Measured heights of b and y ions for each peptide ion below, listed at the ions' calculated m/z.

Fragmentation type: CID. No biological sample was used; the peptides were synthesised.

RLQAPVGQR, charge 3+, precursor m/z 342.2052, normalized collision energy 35
152.092 1 [y2++], 175.119 22 [y1], 180.603 4 [y3++], 199.629 6 [b3++], 230.137 2 [y4++], 235.148 8 [b4++]
270.192 16 [b2], 278.664 100 [y5++], 283.674 37 [b5++], 303.178 15 [y2], 314.182 21 [y6++], 333.208 53 [b6++]
360.199 44 [y3], 378.212 7 [y7++], 398.251 27 [b3], 425.748 19 [b8++], 434.754 9 [y8++], 459.267 15 [y4]
469.288 59 [b4], 556.320 14 [y5], 566.341 2 [b5], 627.357 1 [y6], 665.409 1 [b6]

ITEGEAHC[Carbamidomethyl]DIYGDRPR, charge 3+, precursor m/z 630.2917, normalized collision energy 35
214.640 7 [y3++], 215.139 7 [b2], 272.154 1 [y4++], 272.172 1 [y2], 300.664 1 [y5++], 344.182 1 [b3]
382.196 1 [y6++], 401.203 1 [b4], 428.273 4 [y3], 438.738 22 [y7++], 496.251 1 [y8++], 507.203 1 [b9++]
530.246 2 [b5], 543.300 1 [y4], 576.267 7 [y9++], 600.321 4 [y5], 601.283 2 [b6], 644.796 14 [y10++]
645.277 14 [b11++], 680.315 22 [y11++], 731.301 1 [b13++], 738.342 1 [b7], 744.836 6 [y12++], 763.385 1 [y6]
773.347 51 [y13++], 809.352 1 [b14++], 837.868 100 [y14++], 857.878 1 [b15++], 876.469 2 [y7], 888.392 52 [y15++]
898.372 1 [b8], 991.496 1 [y8], 1013.399 6 [b9], 1126.483 1 [b10], 1151.526 1 [y9], 1289.547 1 [b11]
1461.595 2 [b13]

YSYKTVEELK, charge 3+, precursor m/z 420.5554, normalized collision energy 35
147.113 3 [y1], 195.123 1 [y3++], 251.103 14 [b2], 259.645 1 [y4++], 260.197 4 [y2], 309.179 2 [y5++]
322.158 2 [b5++], 359.703 2 [y6++], 371.692 6 [b6++], 389.239 6 [y3], 414.166 33 [b3], 423.750 1 [y7++]
436.213 2 [b7++], 500.735 21 [b8++], 505.282 65 [y8++], 518.282 17 [y4], 542.261 3 [b4], 548.798 100 [y9++]
557.277 2 [b9++], 617.350 3 [y5], 643.309 2 [b5], 718.398 4 [y6], 742.377 1 [b6], 846.493 1 [y7]
871.420 1 [b7], 1000.462 1 [b8]

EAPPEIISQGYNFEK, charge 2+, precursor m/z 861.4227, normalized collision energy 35
276.155 1 [y2], 298.140 1 [b3], 395.193 1 [b4], 423.224 1 [y3], 443.209 1 [y7++], 486.725 1 [y8++]
524.235 1 [b5], 537.267 2 [y4], 543.267 1 [y9++], 599.809 1 [y10++], 637.319 2 [b6], 664.330 1 [y11++]
700.330 1 [y5], 712.856 1 [y12++], 750.403 3 [b7], 757.352 4 [y6], 761.383 100 [y13++], 796.901 1 [y14++]
837.435 1 [b8], 885.410 2 [y7], 965.494 1 [b9], 972.442 13 [y8], 1022.515 1 [b10], 1085.526 8 [y9]
1185.579 1 [b11], 1198.610 3 [y10], 1299.622 1 [b12], 1327.653 1 [y11], 1424.706 2 [y12], 1446.690 1 [b13]
1521.758 1 [y13], 1575.733 1 [b14], 1592.796 1 [y14]

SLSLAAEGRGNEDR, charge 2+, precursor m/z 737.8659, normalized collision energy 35
288.155 5 [b3], 290.146 35 [y2], 401.239 2 [b4], 402.191 25 [y7++], 419.188 2 [y3], 443.243 1 [b9++]
466.713 2 [y8++], 471.754 1 [b10++], 472.277 3 [b5], 502.231 5 [y9++], 528.775 1 [b11++], 533.231 2 [y4]
537.750 5 [y10++], 543.314 2 [b6], 590.253 28 [y5], 593.297 1 [b12++], 594.292 7 [y11++], 637.808 6 [y12++]
650.810 1 [b13++], 672.356 2 [b7], 694.350 4 [y13++], 729.378 83 [b8], 746.354 1 [y6], 803.375 11 [y7]
885.479 18 [b9], 932.418 2 [y8], 942.500 2 [b10], 1003.455 2 [y9], 1056.543 9 [b11], 1074.492 2 [y10]
1185.586 73 [b12], 1187.576 3 [y11], 1274.608 1 [y12], 1300.613 100 [b13]

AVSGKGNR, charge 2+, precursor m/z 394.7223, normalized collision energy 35
171.113 10 [b2], 175.119 4 [y1], 222.134 1 [b5++], 237.643 3 [y4++], 250.645 2 [b6++], 258.145 3 [b3]
266.154 4 [y5++], 289.162 3 [y2], 307.666 1 [b7++], 309.670 100 [y6++], 315.166 3 [b4], 346.183 16 [y3]
359.204 17 [y7++], 443.261 2 [b5], 474.278 5 [y4], 500.283 1 [b6], 531.300 11 [y5], 614.326 2 [b7]
618.332 48 [y6], 717.400 1 [y7]

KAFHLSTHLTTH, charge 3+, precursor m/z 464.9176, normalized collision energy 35
156.077 14 [y1], 200.139 1 [b2], 242.637 1 [b4++], 257.124 5 [y2], 299.179 2 [b5++], 304.661 13 [y5++]
342.695 5 [b6++], 347.208 1 [b3], 355.185 4 [y6++], 358.172 8 [y3], 393.219 2 [b7++], 398.701 15 [y7++]
455.243 16 [y8++], 471.256 9 [y4], 484.267 9 [b4], 518.290 7 [b9++], 523.773 14 [y9++], 568.814 6 [b10++]
597.307 31 [y10++], 597.351 31 [b5], 608.315 12 [y5], 619.338 10 [b11++], 632.825 100 [y11++], 684.383 2 [b6]
709.363 6 [y6], 785.430 3 [b7], 796.395 9 [y7], 909.479 5 [y8], 922.489 1 [b8], 1035.573 1 [b9]
1046.538 1 [y9]

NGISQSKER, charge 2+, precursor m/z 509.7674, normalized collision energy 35
172.072 7 [b2], 175.119 5 [y1], 260.148 1 [y4++], 285.156 27 [b3], 304.162 6 [y2], 324.177 1 [y5++]
367.693 11 [y6++], 372.188 3 [b4], 424.235 18 [y7++], 432.257 4 [y3], 452.746 24 [y8++], 519.289 12 [y4]
587.278 1 [b6], 647.347 11 [y5], 715.373 2 [b7], 734.379 100 [y6], 844.416 6 [b8], 847.463 3 [y7]
904.485 1 [y8]

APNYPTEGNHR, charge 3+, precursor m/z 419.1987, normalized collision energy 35
156.593 1 [y2++], 169.097 11 [b2], 175.119 4 [y1], 242.125 19 [y4++], 283.140 3 [b3], 306.646 4 [y5++]
312.178 5 [y2], 357.170 9 [y6++], 405.696 100 [y7++], 426.221 4 [y3], 446.203 13 [b4], 483.242 18 [y4]
487.228 29 [y8++], 543.256 5 [b5], 544.249 88 [y9++], 592.776 41 [y10++], 612.285 7 [y5], 644.304 4 [b6]
713.333 2 [y6], 773.346 3 [b7], 810.385 13 [y7], 830.368 1 [b8], 973.449 1 [y8]

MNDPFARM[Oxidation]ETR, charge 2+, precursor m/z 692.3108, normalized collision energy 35
246.091 1 [b2], 276.167 16 [y2], 361.118 1 [b3], 390.195 1 [y6++], 405.209 1 [y3], 416.692 1 [b7++]
458.170 1 [b4], 490.210 1 [b8++], 512.256 100 [y8++], 552.245 1 [y4], 554.731 1 [b9++], 569.769 2 [y9++]
605.239 1 [b5], 605.255 1 [b10++], 676.276 2 [b6], 708.346 1 [y5], 779.383 1 [y6], 832.377 1 [b7]
979.412 1 [b8], 1023.504 1 [y8], 1108.455 12 [b9], 1138.531 1 [y9], 1209.503 2 [b10], 1252.574 1 [y10]

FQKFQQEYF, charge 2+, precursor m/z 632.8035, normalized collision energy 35
276.134 34 [b2], 276.152 34 [b4++], 329.150 33 [y2], 340.182 1 [b5++], 404.211 20 [b6++], 404.229 20 [b3]
458.192 6 [y3], 468.732 12 [b7++], 495.240 1 [y7++], 550.264 100 [b8++], 551.298 16 [b4], 559.269 8 [y8++]
586.251 20 [y4], 679.356 33 [b5], 714.309 6 [y5], 807.415 26 [b6], 861.378 18 [y6], 936.457 52 [b7]
989.473 49 [y7], 1099.521 10 [b8], 1117.531 1 [y8]